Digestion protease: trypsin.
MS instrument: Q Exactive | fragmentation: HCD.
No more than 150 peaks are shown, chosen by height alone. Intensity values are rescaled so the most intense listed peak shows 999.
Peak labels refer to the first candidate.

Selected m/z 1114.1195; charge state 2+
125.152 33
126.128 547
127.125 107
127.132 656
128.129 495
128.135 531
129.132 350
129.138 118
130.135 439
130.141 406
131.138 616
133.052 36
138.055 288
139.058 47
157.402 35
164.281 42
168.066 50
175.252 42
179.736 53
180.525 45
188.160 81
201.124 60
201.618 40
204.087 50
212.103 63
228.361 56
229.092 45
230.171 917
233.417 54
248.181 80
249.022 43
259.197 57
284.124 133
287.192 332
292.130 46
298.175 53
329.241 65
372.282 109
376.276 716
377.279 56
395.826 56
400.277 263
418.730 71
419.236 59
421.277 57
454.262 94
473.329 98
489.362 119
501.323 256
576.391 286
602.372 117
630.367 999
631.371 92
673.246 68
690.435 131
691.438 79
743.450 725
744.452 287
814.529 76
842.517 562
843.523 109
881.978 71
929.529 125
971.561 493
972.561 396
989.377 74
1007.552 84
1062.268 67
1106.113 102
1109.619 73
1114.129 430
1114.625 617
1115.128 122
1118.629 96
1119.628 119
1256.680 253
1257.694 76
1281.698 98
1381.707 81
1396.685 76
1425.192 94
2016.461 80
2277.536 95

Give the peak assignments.
630.367 is b4; 230.171 is tag ion; 743.450 is b5; 376.276 is y1; 127.132 is tag reporter; 1114.625 is precursor(2+) 13C; 131.138 is tag reporter; 842.517 is b6; 126.128 is tag reporter; 128.135 is tag reporter; 128.129 is tag reporter; 971.561 is b7; 130.135 is tag reporter; 1114.129 is precursor(2+); 130.141 is tag reporter; 972.561 is b7 13C; 129.132 is tag reporter; 287.192 is b1; 744.452 is b5 13C; 576.391 is y3; 400.277 is b2; 501.323 is b3; 1256.680 is y8; 690.435 is y4; 929.529 is y6-NH3; 1115.128 is precursor(2+) 13C2; 1119.628 is b8 13C; 489.362 is y2; 129.138 is tag reporter; 602.372 is a4; 843.523 is b6 13C; 372.282 is a2; 127.125 is tag reporter; 473.329 is a3; 1281.698 is b9; 1118.629 is b8; 631.371 is b4 13C; 691.438 is y4 13C; 1257.694 is y8 13C; 814.529 is a6; 1109.619 is y7; 201.124 is internal-SL; 259.197 is a1; 377.279 is y1 13C; 292.130 is internal-YQ

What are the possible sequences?
[+229.1629]-GLTELVEFYQQNSLK[+229.1629]
Probability: 99%